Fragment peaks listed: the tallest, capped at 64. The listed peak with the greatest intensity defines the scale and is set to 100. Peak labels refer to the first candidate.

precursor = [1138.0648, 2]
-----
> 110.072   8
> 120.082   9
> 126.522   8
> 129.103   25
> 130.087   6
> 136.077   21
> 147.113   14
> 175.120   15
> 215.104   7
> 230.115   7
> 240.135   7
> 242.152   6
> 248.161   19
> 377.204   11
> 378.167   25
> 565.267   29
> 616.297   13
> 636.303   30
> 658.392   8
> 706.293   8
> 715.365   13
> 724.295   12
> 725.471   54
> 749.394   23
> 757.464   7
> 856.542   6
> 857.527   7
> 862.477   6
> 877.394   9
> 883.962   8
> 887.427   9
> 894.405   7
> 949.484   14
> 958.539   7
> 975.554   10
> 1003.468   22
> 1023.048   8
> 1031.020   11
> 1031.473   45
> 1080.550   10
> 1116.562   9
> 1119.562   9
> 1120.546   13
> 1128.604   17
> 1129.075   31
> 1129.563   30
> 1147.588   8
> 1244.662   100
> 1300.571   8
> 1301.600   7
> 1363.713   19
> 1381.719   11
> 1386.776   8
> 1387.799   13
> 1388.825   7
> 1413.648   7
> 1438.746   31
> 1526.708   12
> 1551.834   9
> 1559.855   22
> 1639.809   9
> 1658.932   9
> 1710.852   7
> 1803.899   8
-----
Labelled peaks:
- 147.113: y1 +K
- 248.161: y2 +T
- 377.204: y3 +E
- 565.267: y5 +GM
- 636.303: y6 +A
- 749.394: y7 +L
- 862.477: y8 +I
- 975.554: y9 +L
- 1147.588: y11 +GD
- 1244.662: y12 +P
- 1381.719: y13 +H
- 1438.746: y14 +G
- 1551.834: y15 +L
- 883.962: y17^2 +NT
- 949.484: y18^2 +M
- 1031.020: y19^2 +Y
- 1080.550: y20^2 +V
- 215.104: b2 +DV
- 378.167: b3 +Y
- 724.295: b6 +MNT
- 894.405: b8 +LG
- 1031.473: b9 +H
- 1300.571: b12 +PGD
- 1413.648: b13 +L
- 1526.708: b14 +I
- 1639.809: b15 +L
- 1710.852: b16 +A
- 129.103: y1-H2O
- 130.087: y1-NH3
- 958.539: y9-NH3
- 1363.713: y13-H2O
- 706.293: b6-H2O
- 1003.468: a9
- 1129.075: p-H2O^2
- 1129.563: p-NH3^2
- 242.152: int(LAG)
- 110.072: Imm-H
- 136.077: Imm-Y
Suggested sequence: DVYMNTLGHPGDLILAGMETK - almost certain, 99%
PTMs: none; Molecular formula: C99H159N25O32S2; Monoisotopic mass: 2274.1024 Da; Mass error: +5.5 ppm; Bonds covered: 17 of 20; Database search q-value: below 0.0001; Protein match: Cytochrome c nitrite reductase subunit NrfH (DVU_0624, Q72EF4); Species: Nitratidesulfovibrio vulgaris; Precursor neutral mass: 2274.115 Da; Order taken from the database: N5-T6, G11-D12, G17-M18

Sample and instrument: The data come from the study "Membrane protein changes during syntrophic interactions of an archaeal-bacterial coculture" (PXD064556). Organisms in this study: Nitratidesulfovibrio vulgaris str. Hildenborough and Methanococcus maripaludis S2. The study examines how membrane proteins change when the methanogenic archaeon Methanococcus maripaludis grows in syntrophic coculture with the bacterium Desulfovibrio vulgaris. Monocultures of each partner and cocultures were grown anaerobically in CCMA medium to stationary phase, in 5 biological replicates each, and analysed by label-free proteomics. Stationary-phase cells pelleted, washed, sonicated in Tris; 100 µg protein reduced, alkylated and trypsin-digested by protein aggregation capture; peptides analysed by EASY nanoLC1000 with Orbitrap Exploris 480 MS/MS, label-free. Sample details: material: whole cells; medium: CCMA medium, anaerobic, 37 °C; time: stationary phase. The digestion used trypsin. Instrument = Orbitrap Exploris 480; fragmentation = HCD.